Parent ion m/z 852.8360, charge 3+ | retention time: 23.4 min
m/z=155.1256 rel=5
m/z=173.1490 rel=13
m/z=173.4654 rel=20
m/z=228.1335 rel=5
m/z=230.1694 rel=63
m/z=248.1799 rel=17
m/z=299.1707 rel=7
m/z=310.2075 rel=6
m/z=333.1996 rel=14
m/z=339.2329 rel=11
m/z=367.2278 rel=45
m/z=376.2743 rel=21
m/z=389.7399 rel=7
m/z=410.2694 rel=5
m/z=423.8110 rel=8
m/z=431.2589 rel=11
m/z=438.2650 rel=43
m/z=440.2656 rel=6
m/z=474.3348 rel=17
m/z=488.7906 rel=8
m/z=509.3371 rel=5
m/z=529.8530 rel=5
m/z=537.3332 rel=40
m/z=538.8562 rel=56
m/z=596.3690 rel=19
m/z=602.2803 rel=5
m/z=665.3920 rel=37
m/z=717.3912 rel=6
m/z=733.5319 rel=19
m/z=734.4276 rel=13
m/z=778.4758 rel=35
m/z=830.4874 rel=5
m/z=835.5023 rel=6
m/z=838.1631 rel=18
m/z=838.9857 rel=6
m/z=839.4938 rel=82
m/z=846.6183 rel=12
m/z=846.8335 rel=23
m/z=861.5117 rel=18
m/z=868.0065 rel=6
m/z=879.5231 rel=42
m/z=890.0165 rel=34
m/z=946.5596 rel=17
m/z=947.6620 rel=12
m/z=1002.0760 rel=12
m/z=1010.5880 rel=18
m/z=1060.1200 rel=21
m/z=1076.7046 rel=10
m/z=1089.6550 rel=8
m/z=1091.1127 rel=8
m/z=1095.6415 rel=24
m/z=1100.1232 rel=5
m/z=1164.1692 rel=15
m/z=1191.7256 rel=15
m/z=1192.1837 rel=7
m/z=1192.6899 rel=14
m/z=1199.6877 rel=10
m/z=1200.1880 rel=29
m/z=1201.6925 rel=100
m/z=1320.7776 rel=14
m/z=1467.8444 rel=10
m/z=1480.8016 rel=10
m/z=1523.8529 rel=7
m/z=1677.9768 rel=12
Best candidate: [+229.1629]-HAVQLTPLFEDETIK[+229.1629]K[+229.1629]
Probability correct: 0.99
Modifications: a TMT 6/10/11-plex tag on the N-terminus, a TMT 6/10/11-plex tag on K15 and a TMT 6/10/11-plex tag on K16 | Chemical formula: C109[13C]12H197N24[15N]3O32 | Calculated mass: 2555.4932 Da | Error: -2.7 ppm | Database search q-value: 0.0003 | Source protein: NAD(P)H-dependent D-xylose reductase-like protein (CTHT_0056950, G0SCE7) | Location: 232-247 | Neutral mass: 2555.486 Da
Marked peaks: 839.49 y_10(2+) | 230.17 whole tag | 538.86 y_5(2+) | 367.23 b_1 | 438.27 b_2 | 879.52 b_6 | 537.33 b_3 | 665.39 b_4 | 778.48 b_5 | 890.02 y_11(2+) | 1095.64 y_15(2+) | 846.83 precursor-H2O(3+) | 1060.12 y_14(2+) | 376.27 y_1 | 596.37 y_6(2+) | 733.53 y_2 | 1010.59 y_13(2+) | 861.51 b_6-H2O | 946.56 y_12(2+) | 474.33 y_4(2+) | 1191.73 y_6 | 1320.78 y_7 | 333.20 b_4(2+) | 734.43 y_8(2+) | 1002.08 y_13-NH3(2+) | 1677.98 y_10 | 846.62 y_3 | 947.66 y_4 | 431.26 b_6-H2O(2+) | 339.23 a_1 | 1076.70 y_5 | 1480.80 b_11 | 1467.84 y_8 | 488.79 b_7(2+) | 1091.11 b_15(2+) | 1089.66 b_8 | 423.81 y_3(2+) | 389.74 b_5(2+) | 299.17 AVQ internal | 440.27 b_6(2+) | 509.34 a_3 | 830.49 y_10-H2O(2+) | 529.85 y_5-H2O(2+) | 410.27 a_2 | 602.28 PLFED internal | 228.13 VQ internal

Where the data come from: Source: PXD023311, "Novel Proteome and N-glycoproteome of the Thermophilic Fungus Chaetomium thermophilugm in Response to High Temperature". The origin of the sample is Thermochaetoides thermophila. Sample details: strain: CGMCC 3.17990; material: mycelium; medium: CCM medium; time: 3 days growth; temperature: 30, 50 and 55 °C mixed in one TMT set; fraction: 6. Enzyme used for proteolysis: trypsin. The mass spectrometer used was Q Exactive Plus, with HCD as the fragmentation method.